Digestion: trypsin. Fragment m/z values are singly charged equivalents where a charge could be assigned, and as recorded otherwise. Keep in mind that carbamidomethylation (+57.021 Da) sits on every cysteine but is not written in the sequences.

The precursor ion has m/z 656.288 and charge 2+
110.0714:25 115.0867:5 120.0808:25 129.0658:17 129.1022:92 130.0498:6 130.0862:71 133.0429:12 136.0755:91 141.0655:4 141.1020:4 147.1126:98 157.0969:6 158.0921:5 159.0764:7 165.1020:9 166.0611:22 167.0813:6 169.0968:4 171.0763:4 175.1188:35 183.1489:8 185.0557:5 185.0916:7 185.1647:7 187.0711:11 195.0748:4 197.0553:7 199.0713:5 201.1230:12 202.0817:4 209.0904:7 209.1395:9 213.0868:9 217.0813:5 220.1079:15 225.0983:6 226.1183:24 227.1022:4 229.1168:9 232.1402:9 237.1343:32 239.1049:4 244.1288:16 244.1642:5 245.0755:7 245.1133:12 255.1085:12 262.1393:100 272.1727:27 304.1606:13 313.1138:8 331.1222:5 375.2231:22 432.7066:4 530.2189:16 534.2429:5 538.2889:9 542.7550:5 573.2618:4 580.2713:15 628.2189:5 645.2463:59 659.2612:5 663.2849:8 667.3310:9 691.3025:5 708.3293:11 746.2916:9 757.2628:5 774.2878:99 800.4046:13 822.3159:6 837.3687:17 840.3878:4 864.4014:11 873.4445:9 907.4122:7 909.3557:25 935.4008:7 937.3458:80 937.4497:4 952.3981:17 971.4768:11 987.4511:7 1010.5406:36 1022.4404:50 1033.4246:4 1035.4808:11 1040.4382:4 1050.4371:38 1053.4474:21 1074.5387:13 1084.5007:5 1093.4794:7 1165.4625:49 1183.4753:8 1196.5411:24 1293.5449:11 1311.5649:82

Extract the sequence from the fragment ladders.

The precursor, m/z 656.288 with charge state 2+, has neutral mass 1310.561 Da.

y series, C-terminal end first, starting from the mass of water plus a proton (19.018):
y1 147.1126: +128.0948 = K
y2 262.1393: +115.0267 = D
y3 375.2231: +113.0838 = L/I
y4 538.2889: +163.0658 = Y
y5 667.3310: +129.0421 = E
y ion 1040.4382: +373.1072 = a gap that this step does not resolve
y ion 1196.5411: +156.1029 = R
MH+ exceeds the last y ion by 115.03, corresponding to D

b fragments, read from the N-terminus, starting with one proton (1.007):
b ion 530.2189: +529.2116 = a gap that this step does not resolve
b ion 645.2463: +115.0274 = D
b ion 774.2878: +129.0415 = E
b ion 937.3458: +163.0580 = Y
b ion 1050.4371: +113.0913 = L/I
b ion 1165.4625: +115.0254 = D
Subtracting water and the last b ion from MH+: 128.10 = K

From b 530.2189, y 1040.4382 and the neutral mass: 258.08 = a mass that would fit E + E

Combined: DR(258.08 Da)DEYLDK. These steps give only the mass of each gap. I and L are not distinguished.

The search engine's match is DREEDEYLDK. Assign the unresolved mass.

EE weighs 258.085, for the gap of 258.08.
The whole peptide comes to 1310.563 Da, against 1310.561 measured.

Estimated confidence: almost certain
Ions assigned: 147.1126 y_1+ | 262.1393 y_2+ | 375.2231 y_3+ | 538.2889 y_4+ | 667.3310 y_5+ | 1040.4382 y_8+ | 1196.5411 y_9+ | 530.2189 b_4+ | 645.2463 b_5+ | 774.2878 b_6+ | 937.3458 b_7+ | 1050.4371 b_8+ | 1165.4625 b_9+ | 129.1022 y_1-H2O+ | 130.0862 y_1-NH3+ | 244.1288 y_2-H2O+ | 245.1133 y_2-NH3+ | 255.1085 b_2-NH3+ | 628.2189 b_5-NH3+ | 757.2628 b_6-NH3+ | 746.2916 a_6+ | 909.3557 a_7+ | 1022.4404 a_8+ | 1311.5649 parent+ | 201.1230 int LD-CO | 217.0813 int ED-CO | 229.1168 int LD | 245.0755 int ED | 136.0755 immonium Y